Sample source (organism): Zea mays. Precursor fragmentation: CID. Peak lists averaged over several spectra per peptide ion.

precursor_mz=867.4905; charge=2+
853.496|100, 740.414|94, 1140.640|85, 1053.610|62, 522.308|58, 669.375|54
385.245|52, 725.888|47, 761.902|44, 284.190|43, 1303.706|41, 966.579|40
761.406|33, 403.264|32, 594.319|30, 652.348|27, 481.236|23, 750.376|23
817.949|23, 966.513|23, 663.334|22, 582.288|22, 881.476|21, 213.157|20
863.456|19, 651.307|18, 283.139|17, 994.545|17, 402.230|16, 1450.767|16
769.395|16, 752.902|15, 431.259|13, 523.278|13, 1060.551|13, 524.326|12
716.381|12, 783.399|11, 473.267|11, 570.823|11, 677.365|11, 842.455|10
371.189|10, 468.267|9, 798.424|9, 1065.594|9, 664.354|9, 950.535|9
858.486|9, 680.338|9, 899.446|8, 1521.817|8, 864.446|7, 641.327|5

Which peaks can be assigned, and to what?
853.50: y7
740.41: y6
1140.64: y10
1053.61: y9
522.31: y4
669.38: y5
385.25: y3
725.89: y12^2
761.90: y13^2 iso1
284.19: b3
1303.71: y11
966.58: y8
761.41: y13^2
403.26: a4
594.32: b5
652.35: y11^2
750.38: b7-18
817.95: y14^2
663.33: b6-18
881.48: b8
213.16: b2
863.46: b8-18
994.55: b9
1450.77: y12
752.90: y13-17^2
431.26: b4
570.82: y10^2
1065.59: b10
858.49: p-18^2
1521.82: y13
864.45: b8-18 iso1

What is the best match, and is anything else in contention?
VLAFYSSLLAFHPLR, 0.99

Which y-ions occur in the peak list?
y3, y4, y5, y6, y7, y8, y9, y10, y11, y12, y13 and y14.

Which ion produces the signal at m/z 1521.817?
m/z 1521.817 is identified as y13, representing the last 13 residues (AFYSSLLAFHPLR), charge 1+.

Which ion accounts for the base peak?
mz=853.496; ion=y7; description=the last 7 residues (LAFHPLR), charge 1+